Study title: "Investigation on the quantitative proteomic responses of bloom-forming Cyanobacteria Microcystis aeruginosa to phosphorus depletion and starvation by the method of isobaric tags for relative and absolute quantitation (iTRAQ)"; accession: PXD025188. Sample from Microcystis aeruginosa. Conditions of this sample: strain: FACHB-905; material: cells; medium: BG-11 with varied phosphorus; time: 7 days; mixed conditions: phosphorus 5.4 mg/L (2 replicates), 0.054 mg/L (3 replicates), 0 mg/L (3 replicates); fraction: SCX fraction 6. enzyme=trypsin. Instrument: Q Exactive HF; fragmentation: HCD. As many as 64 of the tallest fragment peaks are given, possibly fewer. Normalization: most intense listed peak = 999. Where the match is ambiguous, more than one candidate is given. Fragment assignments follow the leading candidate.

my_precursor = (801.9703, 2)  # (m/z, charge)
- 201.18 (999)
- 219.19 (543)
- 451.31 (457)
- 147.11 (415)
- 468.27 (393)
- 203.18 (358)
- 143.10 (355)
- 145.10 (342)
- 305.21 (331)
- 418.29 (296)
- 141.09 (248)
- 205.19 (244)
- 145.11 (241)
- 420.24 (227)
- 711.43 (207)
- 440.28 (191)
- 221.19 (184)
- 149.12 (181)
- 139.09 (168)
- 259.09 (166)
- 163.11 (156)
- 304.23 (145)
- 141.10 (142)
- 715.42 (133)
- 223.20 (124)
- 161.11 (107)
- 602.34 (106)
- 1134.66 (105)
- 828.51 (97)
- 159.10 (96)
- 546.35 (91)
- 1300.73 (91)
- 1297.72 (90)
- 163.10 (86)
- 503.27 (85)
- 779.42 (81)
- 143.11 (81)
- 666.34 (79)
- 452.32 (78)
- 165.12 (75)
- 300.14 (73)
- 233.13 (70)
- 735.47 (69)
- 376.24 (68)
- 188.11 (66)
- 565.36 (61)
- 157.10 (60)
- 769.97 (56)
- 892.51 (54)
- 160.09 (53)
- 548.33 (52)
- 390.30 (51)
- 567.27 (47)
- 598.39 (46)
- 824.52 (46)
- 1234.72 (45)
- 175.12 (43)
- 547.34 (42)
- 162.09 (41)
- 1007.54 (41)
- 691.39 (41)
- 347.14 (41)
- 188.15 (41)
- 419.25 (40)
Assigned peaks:
m/z 451.31: y1
m/z 711.43: y3
m/z 824.52: y4
m/z 420.24: b1
m/z 567.27: b2
m/z 666.34: b3
m/z 779.42: b4
m/z 892.51: b5
m/z 503.27: b2-CH4SO
m/z 602.34: b3-CH4SO
m/z 715.42: b4-CH4SO
m/z 828.51: b5-CH4SO
m/z 769.97: parent-CH4SO²⁺
m/z 305.21: cleaved tag
Plausible peptides: {"[iTRAQ8plex]-DM[Oxidation]VILPYK[iTRAQ8plex]": 0.90}
Modified residues: an iTRAQ 8-plex tag on the N-terminus, oxidation on M2 and an iTRAQ 8-plex tag on K8
Chemical formula: C60[13C]14H123N15[15N]2O19S
Theoretical neutral mass: 1601.9312 Da
Share of listed intensity explained: 20%
Cleavages seen: 6 of 7
Species: Microcystis aeruginosa
Measured neutral mass: 1601.926 Da
Order not shown by the fragments: P6-Y7